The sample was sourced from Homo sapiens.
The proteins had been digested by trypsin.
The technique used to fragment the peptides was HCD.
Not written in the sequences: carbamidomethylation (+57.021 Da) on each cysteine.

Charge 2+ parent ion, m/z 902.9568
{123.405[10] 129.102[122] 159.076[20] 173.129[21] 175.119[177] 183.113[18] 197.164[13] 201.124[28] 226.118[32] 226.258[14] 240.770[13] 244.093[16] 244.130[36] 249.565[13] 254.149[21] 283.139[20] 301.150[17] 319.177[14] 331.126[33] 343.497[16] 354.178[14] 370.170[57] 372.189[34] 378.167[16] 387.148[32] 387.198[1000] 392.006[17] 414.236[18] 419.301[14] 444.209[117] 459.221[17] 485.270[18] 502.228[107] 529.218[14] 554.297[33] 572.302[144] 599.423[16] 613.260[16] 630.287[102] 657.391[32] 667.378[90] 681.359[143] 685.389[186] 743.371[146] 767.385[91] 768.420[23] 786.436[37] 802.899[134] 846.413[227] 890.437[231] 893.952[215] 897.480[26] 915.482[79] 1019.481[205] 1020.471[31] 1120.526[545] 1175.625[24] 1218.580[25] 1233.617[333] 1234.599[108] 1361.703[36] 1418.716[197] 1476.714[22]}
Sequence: LSAGDKLTEFLQDPDR [very high]
Monoisotopic mass: 1803.9003 Da
Precursor mass error: -0.7 ppm
Explained intensity: 90%
Bonds covered: 14 of 15
Protein match: Galactosylceramide sulfotransferase (GAL3ST1, Q99999)
Protein's organism: Homo sapiens
Marked peaks: 175.119 is y1; 387.198 is y3; 502.228 is y4; 630.287 is y5; 743.371 is y6; 890.437 is y7; 1019.481 is y8; 1120.526 is y9; 1233.617 is y10; 1361.703 is y11; 681.359 is y11²⁺; 1476.714 is y12; 767.385 is y13²⁺; 802.899 is y14²⁺; 846.413 is y15²⁺; 201.124 is b2; 444.209 is b5; 572.302 is b6; 685.389 is b7; 786.436 is b8; 915.482 is b9; 1175.625 is b11; 1418.716 is b13; 370.170 is y3-NH3; 613.260 is y5-NH3; 183.113 is b2-H2O; 254.149 is b3-H2O; 554.297 is b6-H2O; 667.378 is b7-H2O; 768.420 is b8-H2O; 897.480 is b9-H2O; 173.129 is a2; 657.391 is a7; 893.952 is p-H2O²⁺; 159.076 is int. SA; 244.093 is int. QD; 244.130 is int. DK; 301.150 is int. GDK; 331.126 is int. SAGD; 372.189 is int. AGDK; 378.167 is int. TEF; 414.236 is int. GDKL